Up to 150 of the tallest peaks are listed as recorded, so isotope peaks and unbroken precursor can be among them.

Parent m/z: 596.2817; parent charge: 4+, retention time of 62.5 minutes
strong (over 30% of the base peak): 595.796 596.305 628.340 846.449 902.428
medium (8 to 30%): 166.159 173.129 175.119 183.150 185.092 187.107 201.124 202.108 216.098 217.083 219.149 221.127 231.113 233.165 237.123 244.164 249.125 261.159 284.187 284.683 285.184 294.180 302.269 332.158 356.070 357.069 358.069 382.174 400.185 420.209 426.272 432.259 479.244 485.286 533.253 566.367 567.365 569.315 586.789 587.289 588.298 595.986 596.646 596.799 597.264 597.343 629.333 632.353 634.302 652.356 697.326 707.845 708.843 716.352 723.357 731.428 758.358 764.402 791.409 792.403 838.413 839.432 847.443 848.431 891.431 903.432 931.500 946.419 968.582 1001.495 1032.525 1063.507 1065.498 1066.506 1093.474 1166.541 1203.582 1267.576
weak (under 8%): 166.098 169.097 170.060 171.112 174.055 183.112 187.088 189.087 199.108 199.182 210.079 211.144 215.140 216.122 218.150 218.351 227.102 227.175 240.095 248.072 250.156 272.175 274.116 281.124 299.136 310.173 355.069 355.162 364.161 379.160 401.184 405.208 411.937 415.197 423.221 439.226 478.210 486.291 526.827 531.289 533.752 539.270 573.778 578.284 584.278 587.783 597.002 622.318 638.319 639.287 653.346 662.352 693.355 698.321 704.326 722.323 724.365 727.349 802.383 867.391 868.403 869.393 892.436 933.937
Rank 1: LSC[+57.0215]KASGYTFTTYWM[+15.9949]HWVK
Probability: 0.99
Monoisotopic mass: 2381.0973 Da
Precursor mass error: +0.2 ppm
Share of listed intensity explained: 17%
Neutral mass: 2381.098 Da
Interpreted peaks: 173.129 is a2 | 183.112 is b2-H2O | 201.124 is b2 | 432.259 is y3 | 533.253 is y7²⁺ | 533.752 is y7²⁺ iso1 | 569.315 is y4 | 634.302 is y9²⁺ | 652.356 is y5-CH4SO | 704.326 is b7 | 707.845 is y10²⁺ | 716.352 is y5 | 758.358 is y11²⁺ | 867.391 is b8 | 868.403 is y13²⁺ | 902.428 is y6 | 903.432 is y6 iso1 | 1001.495 is y7-CH4SO | 1065.498 is y7 | 1066.506 is y7 iso1 | 1166.541 is y8 | 1267.576 is y9

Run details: Sample: Mus musculus. enzyme=trypsin. Data were collected with HCD fragmentation on Q Exactive HF.